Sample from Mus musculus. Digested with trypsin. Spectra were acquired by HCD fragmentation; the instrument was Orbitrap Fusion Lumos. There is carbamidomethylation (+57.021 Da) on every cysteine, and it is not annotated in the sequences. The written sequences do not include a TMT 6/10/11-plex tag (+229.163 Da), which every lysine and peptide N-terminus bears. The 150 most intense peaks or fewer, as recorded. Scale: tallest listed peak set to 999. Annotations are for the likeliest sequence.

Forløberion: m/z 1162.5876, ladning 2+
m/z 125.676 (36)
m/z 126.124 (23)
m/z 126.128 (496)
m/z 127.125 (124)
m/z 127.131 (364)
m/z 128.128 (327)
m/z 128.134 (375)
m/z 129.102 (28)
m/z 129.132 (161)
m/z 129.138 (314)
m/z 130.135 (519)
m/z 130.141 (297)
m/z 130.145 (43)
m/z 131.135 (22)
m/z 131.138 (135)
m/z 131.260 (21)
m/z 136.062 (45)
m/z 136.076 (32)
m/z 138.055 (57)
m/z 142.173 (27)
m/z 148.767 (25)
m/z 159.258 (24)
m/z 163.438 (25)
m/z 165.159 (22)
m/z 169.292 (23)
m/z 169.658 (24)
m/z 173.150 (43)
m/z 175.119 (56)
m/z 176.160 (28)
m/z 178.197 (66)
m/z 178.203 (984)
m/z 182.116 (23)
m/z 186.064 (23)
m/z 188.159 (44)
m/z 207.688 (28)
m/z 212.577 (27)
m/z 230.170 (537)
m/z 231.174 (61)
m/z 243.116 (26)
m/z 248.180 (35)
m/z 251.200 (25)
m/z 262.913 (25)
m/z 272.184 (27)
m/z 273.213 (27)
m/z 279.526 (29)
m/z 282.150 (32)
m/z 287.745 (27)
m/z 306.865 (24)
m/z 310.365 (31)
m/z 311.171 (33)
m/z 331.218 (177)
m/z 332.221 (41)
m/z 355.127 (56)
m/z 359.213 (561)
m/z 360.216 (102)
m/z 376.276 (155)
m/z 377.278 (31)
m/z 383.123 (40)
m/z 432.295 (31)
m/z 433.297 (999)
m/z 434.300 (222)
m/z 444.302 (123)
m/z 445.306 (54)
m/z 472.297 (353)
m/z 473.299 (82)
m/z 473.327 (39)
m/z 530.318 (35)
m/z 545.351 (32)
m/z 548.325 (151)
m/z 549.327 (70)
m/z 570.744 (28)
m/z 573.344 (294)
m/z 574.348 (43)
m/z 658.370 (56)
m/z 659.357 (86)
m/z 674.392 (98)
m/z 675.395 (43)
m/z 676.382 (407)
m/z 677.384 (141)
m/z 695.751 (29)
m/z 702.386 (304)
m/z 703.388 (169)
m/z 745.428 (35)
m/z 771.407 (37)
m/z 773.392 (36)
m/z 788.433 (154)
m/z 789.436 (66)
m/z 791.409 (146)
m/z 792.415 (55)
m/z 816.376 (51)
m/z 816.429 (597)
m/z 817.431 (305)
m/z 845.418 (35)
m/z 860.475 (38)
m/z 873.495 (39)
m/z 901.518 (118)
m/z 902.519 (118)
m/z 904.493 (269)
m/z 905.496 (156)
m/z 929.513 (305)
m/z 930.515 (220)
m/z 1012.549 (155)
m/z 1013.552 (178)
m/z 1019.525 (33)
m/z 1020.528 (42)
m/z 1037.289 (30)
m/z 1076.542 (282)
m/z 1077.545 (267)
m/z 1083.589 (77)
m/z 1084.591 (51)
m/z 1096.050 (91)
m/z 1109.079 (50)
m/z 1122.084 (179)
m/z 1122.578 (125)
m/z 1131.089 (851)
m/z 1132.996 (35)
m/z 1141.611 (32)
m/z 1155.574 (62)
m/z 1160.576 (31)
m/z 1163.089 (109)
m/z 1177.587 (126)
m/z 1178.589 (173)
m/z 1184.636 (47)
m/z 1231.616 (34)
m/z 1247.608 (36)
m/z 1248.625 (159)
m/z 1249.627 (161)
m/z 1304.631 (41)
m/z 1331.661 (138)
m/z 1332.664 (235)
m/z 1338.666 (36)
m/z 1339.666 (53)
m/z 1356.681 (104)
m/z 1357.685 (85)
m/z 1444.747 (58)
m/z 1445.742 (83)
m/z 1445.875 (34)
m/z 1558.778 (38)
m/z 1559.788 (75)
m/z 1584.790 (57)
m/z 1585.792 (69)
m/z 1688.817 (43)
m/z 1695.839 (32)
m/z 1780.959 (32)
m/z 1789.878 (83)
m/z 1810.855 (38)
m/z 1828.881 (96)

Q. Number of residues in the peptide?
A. Residue count: 17.

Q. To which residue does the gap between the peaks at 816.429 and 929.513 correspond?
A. The gap is 113.084, which matches leucine or isoleucine (L/I), residue mass 113.084.

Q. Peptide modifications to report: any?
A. Yes, this peptide has oxidation on M7.

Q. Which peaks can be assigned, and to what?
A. 126.12 -> reporter ion, 126.13 -> reporter ion, 127.13 -> reporter ion, 127.13 -> reporter ion, 128.13 -> reporter ion, 128.13 -> reporter ion, 129.13 -> reporter ion, 129.14 -> reporter ion, 130.14 -> reporter ion, 130.14 -> reporter ion, 130.15 -> reporter ion, 131.14 -> reporter ion, 131.14 -> reporter ion, 230.17 -> tag ion, 231.17 -> tag ion iso1, 331.22 -> a1, 332.22 -> a1 iso1, 359.21 -> b1, 360.22 -> b1 iso1, 376.28 -> y1, 377.28 -> y1 iso1, 433.30 -> y2, 434.30 -> y2 iso1, 444.30 -> a2, 445.31 -> a2 iso1, 472.30 -> b2, 473.30 -> b2 iso1, 530.32 -> y3-H2O, 545.35 -> a3, 548.33 -> y3, 549.33 -> y3 iso1, 573.34 -> b3, 574.35 -> b3 iso1, 658.37 -> y4-H2O, 659.36 -> y4-NH3, 674.39 -> a4, 675.40 -> a4 iso1, 676.38 -> y4, 677.38 -> y4 iso1, 702.39 -> b4, 703.39 -> b4 iso1, 773.39 -> y5-H2O, 788.43 -> a5, 789.44 -> a5 iso1, 791.41 -> y5, 792.42 -> y5 iso1, 816.43 -> b5, 817.43 -> b5 iso1, 901.52 -> a6, 902.52 -> a6 iso1, 904.49 -> y6, 905.50 -> y6 iso1, 929.51 -> b6, 930.52 -> b6 iso1, 1012.55 -> b7-CH4SO, 1013.55 -> b7-CH4SO iso1, 1019.53 -> y7, 1020.53 -> y7 iso1, 1076.54 -> b7, 1077.55 -> b7 iso1, 1083.59 -> b8-CH4SO, 1084.59 -> b8-CH4SO iso1, 1177.59 -> y9, 1178.59 -> y9 iso1, 1184.64 -> b9-CH4SO, 1231.62 -> b9-NH3, 1248.63 -> b9, 1249.63 -> b9 iso1, 1331.66 -> y11-CH4SO, 1356.68 -> b11-CH4SO, 1357.69 -> b11-CH4SO iso1, 1444.75 -> y12-CH4SO, 1445.74 -> y12-CH4SO iso1, 1584.79 -> b13-CH4SO, 1585.79 -> b13-CH4SO iso1

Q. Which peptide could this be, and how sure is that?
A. EITENLM(ox)ATGDLDQDGK, 0.99

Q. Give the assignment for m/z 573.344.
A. The peak at m/z 573.344 comes from b3, that is, the first 3 residues (EIT), charge 1+.

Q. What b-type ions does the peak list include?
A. b1, b2, b3, b4, b5, b6, b7 and b9.

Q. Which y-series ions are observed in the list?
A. y1, y2, y3, y4, y5, y6, y7 and y9.

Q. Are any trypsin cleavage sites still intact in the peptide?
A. No.